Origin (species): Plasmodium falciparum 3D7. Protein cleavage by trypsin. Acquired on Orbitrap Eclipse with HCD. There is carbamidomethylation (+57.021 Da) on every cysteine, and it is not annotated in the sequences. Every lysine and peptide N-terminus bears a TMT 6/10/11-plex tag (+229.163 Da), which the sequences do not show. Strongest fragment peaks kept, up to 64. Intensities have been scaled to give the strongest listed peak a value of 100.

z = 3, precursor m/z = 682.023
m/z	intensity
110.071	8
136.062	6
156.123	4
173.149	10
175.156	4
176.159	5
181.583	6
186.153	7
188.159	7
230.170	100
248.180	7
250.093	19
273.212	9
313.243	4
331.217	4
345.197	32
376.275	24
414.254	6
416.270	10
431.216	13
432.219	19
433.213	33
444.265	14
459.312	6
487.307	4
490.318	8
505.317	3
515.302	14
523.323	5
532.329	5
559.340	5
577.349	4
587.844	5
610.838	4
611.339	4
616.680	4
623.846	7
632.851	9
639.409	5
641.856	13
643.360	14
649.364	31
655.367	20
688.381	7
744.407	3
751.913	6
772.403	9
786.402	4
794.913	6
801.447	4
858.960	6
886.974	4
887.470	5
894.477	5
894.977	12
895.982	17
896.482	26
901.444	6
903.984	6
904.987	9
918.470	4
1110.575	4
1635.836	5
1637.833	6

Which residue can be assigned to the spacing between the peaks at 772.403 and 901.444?
Measured gap 129.041 versus residue mass 129.043: a match to glutamate (E).

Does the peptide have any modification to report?
Yes (phosphorylation on S9).

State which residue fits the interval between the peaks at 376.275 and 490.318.
The separation is 114.043, consistent with asparagine (N) at residue mass 114.043.

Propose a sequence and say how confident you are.
DVAQEEKES[Phospho]NK (high)

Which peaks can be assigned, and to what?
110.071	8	?
136.062	6	?
156.123	4	?
173.149	10	?
175.156	4	?
176.159	5	?
181.583	6	?
186.153	7	?
188.159	7	?
230.170	100	tag ion
248.180	7	?
250.093	19	?
273.212	9	?
313.243	4	?
331.217	4	?
345.197	32	b_1
376.275	24	y_1
414.254	6	?
416.270	10	a_2
431.216	13	?
432.219	19	?
433.213	33	?
444.265	14	b_2
459.312	6	?
487.307	4	a_3
490.318	8	y_2
505.317	3	?
515.302	14	b_3
523.323	5	y_5-H3PO4^2
532.329	5	?
559.340	5	y_3-H3PO4
577.349	4	?
587.844	5	y_6-H3PO4^2
610.838	4	?
611.339	4	?
616.680	4	?
623.846	7	?
632.851	9	?
639.409	5	?
641.856	13	?
643.360	14	b_4
649.364	31	precursor-H3PO4^3
655.367	20	?
688.381	7	y_4-H3PO4
744.407	3	a_5
751.913	6	y_9-H3PO4^2
772.403	9	b_5
786.402	4	?
794.913	6	?
801.447	4	y_10-H3PO4^2
858.960	6	?
886.974	4	?
887.470	5	?
894.477	5	?
894.977	12	?
895.982	17	?
896.482	26	?
901.444	6	b_6
903.984	6	?
904.987	9	?
918.470	4	?
1110.575	4	?
1635.836	5	?
1637.833	6	?

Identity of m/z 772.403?
The signal at m/z 772.403 is annotated b_5: the first 5 residues (DVAQE), charge 1+.